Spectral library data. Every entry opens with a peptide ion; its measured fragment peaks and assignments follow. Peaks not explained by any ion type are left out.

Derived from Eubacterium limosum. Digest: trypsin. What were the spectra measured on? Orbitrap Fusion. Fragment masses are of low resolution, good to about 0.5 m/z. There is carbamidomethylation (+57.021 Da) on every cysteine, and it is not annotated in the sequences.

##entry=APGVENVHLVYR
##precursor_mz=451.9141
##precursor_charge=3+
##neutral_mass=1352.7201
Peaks
(402.9 3) = b8++
(428.5 100) = y11+++
(437.3 4) = y3+
(446.2 9) = precursor-H2O+++
(515.4 10) = y8++
(550.4 3) = y4+
(593.3 37) = y10++
Conf.: secure, 99%